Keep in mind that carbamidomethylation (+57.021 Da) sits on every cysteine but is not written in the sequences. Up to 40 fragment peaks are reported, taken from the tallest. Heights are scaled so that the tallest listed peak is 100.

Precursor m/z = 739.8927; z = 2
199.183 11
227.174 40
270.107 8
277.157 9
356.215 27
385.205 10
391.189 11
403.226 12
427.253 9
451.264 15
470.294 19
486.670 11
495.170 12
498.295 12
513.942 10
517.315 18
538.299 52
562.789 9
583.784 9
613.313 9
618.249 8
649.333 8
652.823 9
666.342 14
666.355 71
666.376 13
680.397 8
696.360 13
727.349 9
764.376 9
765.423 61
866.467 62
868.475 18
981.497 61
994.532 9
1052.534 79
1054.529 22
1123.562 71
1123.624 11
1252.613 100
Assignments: y11 at 1252.613; y9 at 1052.534; y5 at 666.355; y10 at 1123.562; y7 at 866.467; y8 at 981.497; y6 at 765.423; y4 at 538.299; b2 at 227.174; b3 at 356.215; a5 at 470.294; y3 at 451.264; b7-H2O at 696.360; b5 at 498.295; a2 at 199.183; internal LEAA at 385.205; b6 at 613.313; b4 at 427.253; y5-NH3 at 649.333
Peptide call: LLEAADTVQSYIR
Assignment confidence: 0.99
Competing matches: none found
Modified residues: none; Elemental formula: C65H107N17O22; Calculated mass: 1477.7777 Da; Error: -4.6 ppm; Share of listed intensity explained: 75%; Source protein: PIWIL3 (PIWIL3, E1B838); Taxon: Bos taurus; Stretches of unproven order: Y11-R13

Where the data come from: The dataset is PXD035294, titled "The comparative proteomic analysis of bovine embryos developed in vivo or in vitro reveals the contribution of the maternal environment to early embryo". Taxonomy: Bos taurus. Conditions of this sample: material: pool of 4 embryos; time: 8-12 cell stage. Protein digestion was performed with trypsin. Instrument for these spectra: timsTOF.